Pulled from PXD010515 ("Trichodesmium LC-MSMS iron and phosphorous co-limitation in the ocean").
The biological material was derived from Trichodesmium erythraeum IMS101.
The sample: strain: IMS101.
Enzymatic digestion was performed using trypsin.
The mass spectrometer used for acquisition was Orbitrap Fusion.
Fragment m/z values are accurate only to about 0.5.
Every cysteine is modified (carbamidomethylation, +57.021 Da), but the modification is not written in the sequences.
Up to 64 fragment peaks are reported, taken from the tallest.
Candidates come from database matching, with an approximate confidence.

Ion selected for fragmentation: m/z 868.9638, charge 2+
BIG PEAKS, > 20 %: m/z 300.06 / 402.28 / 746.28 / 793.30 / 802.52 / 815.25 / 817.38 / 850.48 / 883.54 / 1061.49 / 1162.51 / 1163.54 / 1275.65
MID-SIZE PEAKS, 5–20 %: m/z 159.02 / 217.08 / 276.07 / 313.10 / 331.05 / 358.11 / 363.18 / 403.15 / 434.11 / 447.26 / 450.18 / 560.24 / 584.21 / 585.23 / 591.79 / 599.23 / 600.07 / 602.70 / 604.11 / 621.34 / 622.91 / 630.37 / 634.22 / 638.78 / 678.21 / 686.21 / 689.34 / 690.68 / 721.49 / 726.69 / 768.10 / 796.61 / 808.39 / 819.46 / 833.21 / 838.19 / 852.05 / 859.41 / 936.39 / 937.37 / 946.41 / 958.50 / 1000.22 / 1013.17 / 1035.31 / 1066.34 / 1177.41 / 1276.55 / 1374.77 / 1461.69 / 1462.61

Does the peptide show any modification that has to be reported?
Reportable modification: yes; oxidation on M1.

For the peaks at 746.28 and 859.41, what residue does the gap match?
The gap is 113.13, which matches leucine or isoleucine (L/I), residue mass 113.08.

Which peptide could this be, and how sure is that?
1. M[Oxidation]KSVLTTTIASADLGGR: high, 99%

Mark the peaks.
1061.49: y11, 1275.65: y13, 1162.51: y12, 402.28: y4, 746.28: y8, 276.07: b2, 1461.69: y15, 859.41: y9, 1462.61: y15 isotope, 1276.55: y13 isotope, 363.18: b3, 1374.77: y14, 434.11: a4